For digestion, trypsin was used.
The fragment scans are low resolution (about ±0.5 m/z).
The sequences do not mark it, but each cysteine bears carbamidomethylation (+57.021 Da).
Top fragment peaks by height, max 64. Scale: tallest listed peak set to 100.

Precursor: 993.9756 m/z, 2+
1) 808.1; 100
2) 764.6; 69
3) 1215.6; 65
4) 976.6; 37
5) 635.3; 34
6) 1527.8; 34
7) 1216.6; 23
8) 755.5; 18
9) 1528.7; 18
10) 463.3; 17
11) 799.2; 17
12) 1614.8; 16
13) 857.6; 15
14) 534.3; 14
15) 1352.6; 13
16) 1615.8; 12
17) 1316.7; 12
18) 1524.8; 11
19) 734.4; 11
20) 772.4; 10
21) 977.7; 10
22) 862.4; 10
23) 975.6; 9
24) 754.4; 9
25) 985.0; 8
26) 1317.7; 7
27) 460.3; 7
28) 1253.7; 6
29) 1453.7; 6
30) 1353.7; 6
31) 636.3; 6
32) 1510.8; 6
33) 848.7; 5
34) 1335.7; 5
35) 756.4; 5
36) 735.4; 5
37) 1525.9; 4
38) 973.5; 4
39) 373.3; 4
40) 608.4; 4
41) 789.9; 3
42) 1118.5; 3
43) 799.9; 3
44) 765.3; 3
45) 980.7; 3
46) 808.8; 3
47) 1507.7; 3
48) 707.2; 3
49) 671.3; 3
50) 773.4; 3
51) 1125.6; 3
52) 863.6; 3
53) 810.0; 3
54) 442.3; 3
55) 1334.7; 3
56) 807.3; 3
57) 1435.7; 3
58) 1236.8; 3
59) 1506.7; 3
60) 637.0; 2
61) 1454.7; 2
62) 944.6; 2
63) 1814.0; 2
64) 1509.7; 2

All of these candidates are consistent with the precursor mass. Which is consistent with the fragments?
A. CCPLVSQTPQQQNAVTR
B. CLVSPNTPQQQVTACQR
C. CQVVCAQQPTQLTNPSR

B, sequence CLVSPNTPQQQVTACQR. Matched ions (b and y): 2 for A, 23 for B and 3 for C.

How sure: 99%
What each peak is: 373.3 = b3 | 442.3 = b4-H2O | 460.3 = b4 | 463.3 = y3 | 534.3 = y4 | 608.4 = y10^2 | 635.3 = y5 | 636.3 = y5 isotope | 671.3 = b6 | 734.4 = y6 | 735.4 = y6 isotope | 754.4 = b7-H2O | 755.5 = y13-H2O^2 or b7-NH3 | 764.6 = y13^2 | 772.4 = b7 | 773.4 = b7 isotope | 799.2 = y14-H2O^2 | 808.1 = y14^2 | 857.6 = y15^2 | 862.4 = y7 | 863.6 = y7 isotope | 973.5 = y8-NH3 | 985.0 = p-H2O^2 | 1118.5 = y9 | 1125.6 = b10 | 1215.6 = y10 | 1216.6 = y10 isotope | 1253.7 = b11 | 1316.7 = y11 | 1317.7 = y11 isotope | 1334.7 = b12-H2O | 1335.7 = b12-NH3 | 1352.6 = b12 | 1353.7 = b12 isotope | 1435.7 = b13-H2O | 1453.7 = b13 | 1454.7 = b13 isotope | 1506.7 = b14-H2O | 1507.7 = b14-NH3 | 1509.7 = y13-H2O | 1510.8 = y13-NH3 | 1524.8 = b14 | 1525.9 = b14 isotope | 1527.8 = y13 | 1528.7 = y13 isotope | 1614.8 = y14 | 1615.8 = y14 isotope